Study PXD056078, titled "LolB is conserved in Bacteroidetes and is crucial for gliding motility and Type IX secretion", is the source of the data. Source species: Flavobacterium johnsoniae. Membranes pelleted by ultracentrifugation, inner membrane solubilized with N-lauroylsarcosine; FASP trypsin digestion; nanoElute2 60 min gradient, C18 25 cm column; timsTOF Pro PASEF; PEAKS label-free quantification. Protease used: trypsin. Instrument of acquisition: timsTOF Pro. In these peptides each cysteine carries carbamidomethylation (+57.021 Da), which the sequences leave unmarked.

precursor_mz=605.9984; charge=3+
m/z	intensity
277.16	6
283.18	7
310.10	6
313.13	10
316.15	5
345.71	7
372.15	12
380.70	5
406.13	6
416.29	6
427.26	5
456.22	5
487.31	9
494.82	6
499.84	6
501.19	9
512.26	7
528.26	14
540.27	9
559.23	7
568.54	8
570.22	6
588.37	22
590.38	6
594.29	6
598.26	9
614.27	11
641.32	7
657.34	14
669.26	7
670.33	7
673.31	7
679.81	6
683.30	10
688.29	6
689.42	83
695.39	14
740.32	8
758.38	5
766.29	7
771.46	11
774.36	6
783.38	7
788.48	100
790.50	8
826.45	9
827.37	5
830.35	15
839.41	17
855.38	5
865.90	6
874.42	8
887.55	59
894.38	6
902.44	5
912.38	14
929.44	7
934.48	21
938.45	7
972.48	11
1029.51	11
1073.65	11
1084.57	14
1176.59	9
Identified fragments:
m/z 416.29: y4
m/z 588.37: y6 +TA
m/z 689.42: y7 +T
m/z 788.48: y8 +V
m/z 887.55: y9 +V
m/z 1073.65: y11 +SV
m/z 372.15: b4
m/z 501.19: b5 +E
m/z 614.27: b6 +L
m/z 830.35: b8 +ES
m/z 929.44: b9 +V
m/z 771.46: y8-NH3
m/z 912.38: b9-NH3
Call: GDAQELESVVVTTALGVK
P(correct): 99%
Alternatives: -
PTMs: none
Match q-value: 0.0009
Protein match: SusC-like TonB-dependent receptor (Fjoh_0403, A5FMY7)
Position in protein: 96-113
Species: Flavobacterium johnsoniae
Observed mass: 1814.973 Da
Cleavage: one end was not made by the enzyme
Order taken from the database: G1-Q4, T13-A14, L15-K18